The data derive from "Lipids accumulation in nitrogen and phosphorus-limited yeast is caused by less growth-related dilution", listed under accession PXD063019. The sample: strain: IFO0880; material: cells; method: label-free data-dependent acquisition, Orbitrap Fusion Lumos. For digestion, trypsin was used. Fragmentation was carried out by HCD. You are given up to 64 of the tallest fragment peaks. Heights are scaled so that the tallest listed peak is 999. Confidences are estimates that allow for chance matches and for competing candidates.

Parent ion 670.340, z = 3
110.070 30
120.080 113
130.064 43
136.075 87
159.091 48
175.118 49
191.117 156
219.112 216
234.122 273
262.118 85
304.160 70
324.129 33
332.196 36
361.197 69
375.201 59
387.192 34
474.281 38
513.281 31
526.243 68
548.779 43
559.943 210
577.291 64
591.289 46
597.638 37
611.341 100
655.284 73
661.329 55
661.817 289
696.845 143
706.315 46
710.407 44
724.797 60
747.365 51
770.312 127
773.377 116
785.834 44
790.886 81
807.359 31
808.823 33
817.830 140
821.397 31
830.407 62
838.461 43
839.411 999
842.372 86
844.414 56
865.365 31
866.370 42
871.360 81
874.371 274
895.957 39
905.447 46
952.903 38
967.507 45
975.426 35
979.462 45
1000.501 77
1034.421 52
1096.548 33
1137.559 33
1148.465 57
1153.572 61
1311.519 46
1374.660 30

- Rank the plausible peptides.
  #1 AFIPSTPASHGVAPGLSDER (99%)

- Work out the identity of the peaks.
  839.411 [y17++] | 219.112 [b2+] | 559.943 [y17+++] | 191.117 [a2+] | 696.845 [y14++] | 773.377 [y7+] | 120.080 [immonium F] | 790.886 [y16++] | 1000.501 [y10+] | 304.160 [y2+] | 830.407 [y17-H2O++] | 844.414 [y8+] | 747.365 [y15++] | 175.118 [y1+] | 895.957 [y18++] | 597.638 [y18+++] | 332.196 [b3+] | 387.192 [y7++] | 1137.559 [y11+] | 110.070 [immonium H] | 1374.660 [y14-H2O+]
Another precursor seems to contribute: NFLGEHYNYTDEGM[Oxidation]FR (3+, m/z 670.29): 262.118 [b2+] | 375.201 [b3+] | 526.243 [y4+] | 655.284 [y5+] | 770.312 [y6+] | 871.360 [y7+] | 975.426 [b8+] | 1034.421 [y8+] | 1148.465 [y9+] | 1311.519 [y10+]